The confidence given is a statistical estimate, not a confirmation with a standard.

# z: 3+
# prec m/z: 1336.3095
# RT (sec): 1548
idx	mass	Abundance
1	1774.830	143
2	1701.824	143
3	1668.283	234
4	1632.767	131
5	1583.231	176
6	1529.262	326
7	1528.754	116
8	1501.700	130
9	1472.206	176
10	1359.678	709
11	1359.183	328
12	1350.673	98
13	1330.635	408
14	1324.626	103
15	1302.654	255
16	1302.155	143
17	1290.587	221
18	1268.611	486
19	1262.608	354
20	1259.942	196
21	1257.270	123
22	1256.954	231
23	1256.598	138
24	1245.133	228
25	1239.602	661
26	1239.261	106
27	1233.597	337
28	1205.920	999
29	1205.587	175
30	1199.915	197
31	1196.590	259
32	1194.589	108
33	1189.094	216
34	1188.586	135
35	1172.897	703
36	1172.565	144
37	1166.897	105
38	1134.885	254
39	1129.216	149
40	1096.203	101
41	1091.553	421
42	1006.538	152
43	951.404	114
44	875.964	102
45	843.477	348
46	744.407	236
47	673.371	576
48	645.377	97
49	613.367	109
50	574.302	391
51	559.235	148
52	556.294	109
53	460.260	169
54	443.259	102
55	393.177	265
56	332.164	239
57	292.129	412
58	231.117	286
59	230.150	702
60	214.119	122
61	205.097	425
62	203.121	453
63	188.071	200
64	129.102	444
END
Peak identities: 205.097 (y1 +W), 292.129 (y2 +S), 393.177 (y3 +T), 951.404 (y8), 1290.587 (y11 +PEL), 231.117 (b2 +MV), 332.164 (b3 +T), 460.260 (b4 +K), 574.302 (b5 +N), 673.371 (b6 +V), 744.407 (b7 +A), 843.477 (b8 +V), 1006.538 (b9 +Y), 875.964 (b16 2+), 1091.553 (b21 2+), 1188.586 (b23 2+ +GH), 1245.133 (b24 2+ +I), 1302.155 (b25 2+ +N), 1359.183 (b26 2+ +N), 1472.206 (b28 2+ +PE), 1528.754 (b29 2+ +L), 556.294 (b5-H2O), 203.121 (a2), 645.377 (a6), 1330.635 (prec-NH3 3+), 443.259 (int VTKN), 1189.094 (b23 2+ isotope), 1302.654 (b25 2+ isotope), 1359.678 (b26 2+ isotope), 1529.262 (b29 2+ isotope)
Suggested sequence: MVTKNVAVYSTGKDKQGSTADGHINNPELTEDNVTSW
Probability: 99%
Also possible: -
Modified residues: none
Chemical formula: C170H268N48O62S
Calculated mass: 4005.9014 Da
Precursor error: +1.3 ppm
Share of listed intensity explained: 48%
Bond coverage: 19 of 36
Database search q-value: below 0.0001
Protein: Prepilin-type N-terminal cleavage/methylation domain-containing protein (Amuc_0745, B2UQ46)
Position in protein: 177-213
Species: Akkermansia muciniphila
Neutral mass: 4005.907 Da

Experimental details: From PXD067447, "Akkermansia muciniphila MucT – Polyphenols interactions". Organism(s): Akkermansia muciniphila ATCC BAA-835. Sample conditions: strain: MucT (ATCC BAA-835); material: cells; medium: basal medium; treatment: vehicle control; time: 12 h. The proteins were cleaved with trypsin. Spectra were acquired by HCD fragmentation; the instrument was Orbitrap Exploris 480.